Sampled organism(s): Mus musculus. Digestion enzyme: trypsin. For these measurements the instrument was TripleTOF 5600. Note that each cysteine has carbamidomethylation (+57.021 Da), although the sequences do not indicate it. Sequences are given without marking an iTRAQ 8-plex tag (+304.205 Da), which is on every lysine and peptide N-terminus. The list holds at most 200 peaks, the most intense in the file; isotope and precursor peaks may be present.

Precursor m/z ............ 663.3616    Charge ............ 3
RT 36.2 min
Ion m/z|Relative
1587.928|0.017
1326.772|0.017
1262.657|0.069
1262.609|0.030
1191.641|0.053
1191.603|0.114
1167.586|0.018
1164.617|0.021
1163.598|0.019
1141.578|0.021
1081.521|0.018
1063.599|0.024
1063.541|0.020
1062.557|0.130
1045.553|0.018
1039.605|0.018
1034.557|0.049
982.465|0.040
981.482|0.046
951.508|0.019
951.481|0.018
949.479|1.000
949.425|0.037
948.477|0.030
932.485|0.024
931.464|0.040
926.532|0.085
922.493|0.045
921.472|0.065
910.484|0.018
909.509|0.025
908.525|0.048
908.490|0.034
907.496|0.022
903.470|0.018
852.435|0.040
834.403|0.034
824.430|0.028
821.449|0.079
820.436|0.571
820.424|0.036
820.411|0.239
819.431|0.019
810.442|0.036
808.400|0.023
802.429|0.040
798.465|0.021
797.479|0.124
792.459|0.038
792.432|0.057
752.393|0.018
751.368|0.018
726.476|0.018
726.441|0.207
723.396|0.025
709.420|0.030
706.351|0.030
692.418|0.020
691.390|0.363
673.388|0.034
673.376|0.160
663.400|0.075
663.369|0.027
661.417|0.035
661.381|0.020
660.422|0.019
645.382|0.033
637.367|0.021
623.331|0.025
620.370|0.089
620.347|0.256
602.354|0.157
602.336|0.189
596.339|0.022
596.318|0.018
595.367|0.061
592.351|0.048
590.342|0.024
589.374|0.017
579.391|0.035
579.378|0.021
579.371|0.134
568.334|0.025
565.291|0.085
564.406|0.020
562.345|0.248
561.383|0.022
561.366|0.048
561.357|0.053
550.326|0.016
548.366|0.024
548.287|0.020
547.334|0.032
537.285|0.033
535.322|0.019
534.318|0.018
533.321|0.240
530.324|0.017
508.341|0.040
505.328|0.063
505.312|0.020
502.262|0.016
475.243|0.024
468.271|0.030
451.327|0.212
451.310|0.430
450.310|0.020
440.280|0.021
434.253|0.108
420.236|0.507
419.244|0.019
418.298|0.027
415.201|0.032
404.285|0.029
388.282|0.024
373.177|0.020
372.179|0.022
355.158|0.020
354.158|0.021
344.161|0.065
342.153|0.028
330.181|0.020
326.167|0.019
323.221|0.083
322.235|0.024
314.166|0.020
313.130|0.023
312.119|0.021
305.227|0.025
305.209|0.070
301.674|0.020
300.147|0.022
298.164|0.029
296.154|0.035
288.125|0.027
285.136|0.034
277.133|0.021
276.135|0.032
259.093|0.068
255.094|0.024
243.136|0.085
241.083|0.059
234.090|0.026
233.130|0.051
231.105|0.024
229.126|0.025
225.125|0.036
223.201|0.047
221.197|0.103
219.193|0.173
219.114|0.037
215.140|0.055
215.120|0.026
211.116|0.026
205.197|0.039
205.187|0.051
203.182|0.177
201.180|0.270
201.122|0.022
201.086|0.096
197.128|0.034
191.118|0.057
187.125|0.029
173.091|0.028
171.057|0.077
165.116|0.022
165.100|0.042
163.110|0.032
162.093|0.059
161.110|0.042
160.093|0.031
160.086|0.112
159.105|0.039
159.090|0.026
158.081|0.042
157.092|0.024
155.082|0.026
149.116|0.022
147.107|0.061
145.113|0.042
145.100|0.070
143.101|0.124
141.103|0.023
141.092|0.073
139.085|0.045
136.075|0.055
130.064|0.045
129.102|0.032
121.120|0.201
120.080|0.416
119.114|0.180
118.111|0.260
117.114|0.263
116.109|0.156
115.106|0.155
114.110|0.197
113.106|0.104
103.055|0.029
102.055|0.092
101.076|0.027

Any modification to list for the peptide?
None.

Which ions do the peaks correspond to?
Imm-E 102.055 | reporter 113.106 | reporter 114.110 | reporter 115.106 | reporter 116.109 | reporter 117.114 | reporter 118.111 | reporter 119.114 | reporter 121.120 | internal-AE-CO 173.091 | internal-AF-CO 191.118 | internal-AE 201.086 | internal-LS 201.122 | internal-AF 219.114 | internal-EE-H2O 241.083 | internal-EE 259.093 | internal-FQ 276.135 | whole tag 305.209 | b1 420.236 | y1 451.310 | a2 505.328 | b2 533.321 | y2-H2O 561.366 | y2-NH3 562.345 | y2 579.371 | a3 592.351 | b3-H2O 602.354 | b3 620.347 | a4 663.400 | b4-H2O 673.388 | b4 691.390 | y3-NH3 709.420 | y3 726.441 | a5 792.432 | y4 797.479 | b5-H2O 802.429 | b5 820.436 | y5-H2O 908.525 | y5-NH3 909.509 | y5 926.532 | b6-H2O 931.464 | b6 949.479 | a7 1034.557 | y6 1039.605 | b7 1062.557 | a8 1163.598 | b8 1191.603 | b9 1262.657

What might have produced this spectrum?
#1 DLSAEELEAFQK | confident

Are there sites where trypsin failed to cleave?
None were missed.

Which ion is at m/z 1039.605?
The ion y6 gives the peak at m/z 1039.605; it corresponds to the last 6 residues (LEAFQK), charge 1+.

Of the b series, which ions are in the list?
b1, b2, b3, b4, b5, b6, b7, b8 and b9.

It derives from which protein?
Large ribosomal subunit protein uL11m (Mrpl11, Q9CQF0), residues 158 to 169.